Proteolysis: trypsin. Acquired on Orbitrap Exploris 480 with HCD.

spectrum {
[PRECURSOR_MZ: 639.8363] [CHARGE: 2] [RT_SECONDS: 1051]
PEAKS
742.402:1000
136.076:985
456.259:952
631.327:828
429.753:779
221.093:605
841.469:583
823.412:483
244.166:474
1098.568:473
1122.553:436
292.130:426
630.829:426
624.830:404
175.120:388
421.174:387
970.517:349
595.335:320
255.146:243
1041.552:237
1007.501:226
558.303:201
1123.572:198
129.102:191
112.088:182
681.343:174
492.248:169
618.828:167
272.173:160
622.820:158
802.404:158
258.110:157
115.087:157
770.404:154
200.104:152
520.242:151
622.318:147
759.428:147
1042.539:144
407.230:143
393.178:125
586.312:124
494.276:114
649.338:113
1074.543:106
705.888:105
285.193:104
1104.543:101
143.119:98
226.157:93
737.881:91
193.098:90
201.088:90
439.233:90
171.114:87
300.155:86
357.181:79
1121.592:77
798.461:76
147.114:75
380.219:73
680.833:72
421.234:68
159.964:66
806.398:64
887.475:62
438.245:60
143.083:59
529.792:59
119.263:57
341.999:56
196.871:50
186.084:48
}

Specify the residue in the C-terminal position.
Arginine, R.

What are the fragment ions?
y1 (175.120), y2 (272.173), y4 (456.259), y6 (759.428), y6^2 (380.219), y7^2 (429.753), y8^2 (494.276), y9^2 (529.792), y10^2 (558.303), b2 (221.093), b3 (292.130), b4 (421.174), b5 (520.242), b7 (823.412), b9 (1007.501), b10 (1104.543), y2-17 (255.146), y4-18 (438.245), y4-17 (439.233), y5-17 (595.335), y6-17 (742.402), y7-17 (841.469), y7-17^2 (421.234), y8-17 (970.517), y9-17 (1041.552), y10-17 (1098.568), a2 (193.098), a4 (393.178), a5 (492.248), precursor-18^2 (630.829), precursor-17^2 (631.327), int AE (201.088), int GAE (258.110), int AEV (300.155), int GAEV (357.181), immonium R-17 (112.088), immonium Y (136.076)

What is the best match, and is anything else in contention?
YGAEVFRPSPR (99%)

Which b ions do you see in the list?
b2, b3, b4, b5, b7, b9 and b10.

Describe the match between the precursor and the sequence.
Taking 639.8331 as the calculated m/z, the error equals +5.0 ppm.

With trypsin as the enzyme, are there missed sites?
No missed sites.

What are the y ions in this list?
y1, y2, y4, y6, y7, y8, y9 and y10.